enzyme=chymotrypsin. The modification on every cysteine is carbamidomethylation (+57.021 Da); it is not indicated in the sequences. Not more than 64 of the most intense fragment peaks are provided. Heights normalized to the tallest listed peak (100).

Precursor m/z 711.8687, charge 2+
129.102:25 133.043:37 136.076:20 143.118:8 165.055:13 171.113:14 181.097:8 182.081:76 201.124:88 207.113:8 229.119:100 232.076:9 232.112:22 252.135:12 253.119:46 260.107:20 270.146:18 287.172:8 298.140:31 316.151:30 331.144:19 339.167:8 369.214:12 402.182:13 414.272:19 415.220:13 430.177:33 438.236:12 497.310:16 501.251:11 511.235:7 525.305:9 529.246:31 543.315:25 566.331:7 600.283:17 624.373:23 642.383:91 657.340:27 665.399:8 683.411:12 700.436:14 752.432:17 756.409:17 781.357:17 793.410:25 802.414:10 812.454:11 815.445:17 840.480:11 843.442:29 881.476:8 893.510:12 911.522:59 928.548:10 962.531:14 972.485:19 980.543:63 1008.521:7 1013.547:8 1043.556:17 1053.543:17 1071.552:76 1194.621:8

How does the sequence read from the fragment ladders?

The neutral mass calculated from the precursor m/z 711.8687 and charge 2+ is 1421.723 Da.

Start at 19.018 (water plus a proton) and follow the y series from the C-terminus:
y1 182.081: +163.063 = Y
y2 253.119: +71.038 = A
y? 781.357: +528.238 = residues left unassigned
y? 1008.521: +227.164 = a gap (could be K + V, in either order)
y? 1194.621: +186.100 = a gap (could be S + V, in either order)
From the final y ion to the full peptide (MH+): 228.11 = a gap (could be D + L/I, or E + V, or M + P, in either order)

For the b series, read from the N-terminus and start from a proton (1.007):
b2 229.119: +228.112 = a gap (could be D + L/I, or E + V, or M + P, in either order)
b3 316.151: +87.032 = S
b4 415.220: +99.069 = V
b5 543.315: +128.095 = K
b6 642.383: +99.068 = V
b8 840.480: +198.097 = a gap (could be P + T, in either order)
b9 911.522: +71.042 = A
b10 1071.552: +160.030 = C(+57.02)
The last b ion falls 333.17 short of MH+ minus water, which corresponds to a gap (could be F + W, in either order)

b 1071.552 plus y 253.119 differs from the neutral mass plus two protons by 99.07 = V

What the steps support is [gap 228.112]SVKV[gap 198.097]ACVAY; they leave the rest open.

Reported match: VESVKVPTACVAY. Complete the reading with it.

The gap of 228.112 is VE, calculated 228.111.
The gap of 198.097 is PT, calculated 198.100.
The whole peptide comes to 1421.722 Da, against 1421.723 measured.

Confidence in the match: 99%
Peak identities: {"133.043": "C(cam) immonium", "136.076": "Y immonium", "143.118": "int. VA-CO", "171.113": "int. VA", "182.081": "y1", "201.124": "a2", "229.119": "b2", "232.076": "int. AC", "232.112": "int. CV-CO", "252.135": "int. PTA-H2O", "253.119": "y2", "260.107": "int. CV", "270.146": "int. PTA", "298.140": "b3-H2O", "316.151": "b3", "331.144": "int. ACV", "369.214": "int. VPTA", "402.182": "int. ACVA", "414.272": "int. SVKV", "415.220": "b4", "430.177": "int. PTAC", "525.305": "b5-H2O", "529.246": "int. PTACV", "543.315": "b5", "600.283": "int. PTACVA", "624.373": "b6-H2O", "642.383": "b6", "781.357": "y7", "840.480": "b8", "893.510": "b9-H2O", "911.522": "b9", "1008.521": "y9", "1043.556": "a10", "1053.543": "b10-H2O", "1071.552": "b10", "1194.621": "y11"}